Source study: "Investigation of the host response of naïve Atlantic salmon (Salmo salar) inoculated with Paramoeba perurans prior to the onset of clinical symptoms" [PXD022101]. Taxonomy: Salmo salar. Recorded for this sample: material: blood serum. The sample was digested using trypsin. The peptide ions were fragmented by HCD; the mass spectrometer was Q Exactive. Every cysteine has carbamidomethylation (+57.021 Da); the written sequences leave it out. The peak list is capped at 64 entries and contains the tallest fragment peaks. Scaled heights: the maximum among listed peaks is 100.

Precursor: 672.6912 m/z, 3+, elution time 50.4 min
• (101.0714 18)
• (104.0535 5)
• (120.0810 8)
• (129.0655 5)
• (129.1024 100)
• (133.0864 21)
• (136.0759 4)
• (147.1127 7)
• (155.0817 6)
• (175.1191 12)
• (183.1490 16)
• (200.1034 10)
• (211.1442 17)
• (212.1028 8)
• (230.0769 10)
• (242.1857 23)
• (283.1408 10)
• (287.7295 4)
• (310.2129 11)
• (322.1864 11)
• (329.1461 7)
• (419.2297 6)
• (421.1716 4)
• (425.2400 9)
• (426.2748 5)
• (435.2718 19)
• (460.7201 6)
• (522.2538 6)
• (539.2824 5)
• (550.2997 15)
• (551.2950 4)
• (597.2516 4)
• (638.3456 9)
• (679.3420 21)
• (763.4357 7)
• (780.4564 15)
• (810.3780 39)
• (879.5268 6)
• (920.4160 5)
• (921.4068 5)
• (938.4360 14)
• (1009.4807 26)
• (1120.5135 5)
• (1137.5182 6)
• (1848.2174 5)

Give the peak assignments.
101.0714 is immonium Q, 104.0535 is immonium M, 120.0810 is immonium F, 175.1191 is y1, 183.1490 is int PL-28, 200.1034 is int QA, 211.1442 is int PL, 230.0769 is int DN, 242.1857 is b2, 310.2129 is int PLV, 322.1864 is y2, 329.1461 is int VDN, 425.2400 is int PLVD, 435.2718 is y3, 460.7201 is y7-18^2+, 539.2824 is int PLVDN, 550.2997 is y4, 638.3456 is int PLVDNV, 679.3420 is y5, 763.4357 is b7-17, 780.4564 is b7, 810.3780 is y6, 879.5268 is b8, 920.4160 is y7-18, 921.4068 is y7-17, 938.4360 is y7, 1009.4807 is y8, 1120.5135 is y9-17, 1137.5182 is y9

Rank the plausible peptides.
1. LKPLVDNVQAQMEDLFR (confident, 99%)

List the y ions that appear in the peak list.
y1, y2, y3, y4, y5, y6, y7, y8 and y9.

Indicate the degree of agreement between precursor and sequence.
Theoretical m/z = 672.6909, thus error = +0.4 ppm.

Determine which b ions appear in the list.
b2, b7 and b8.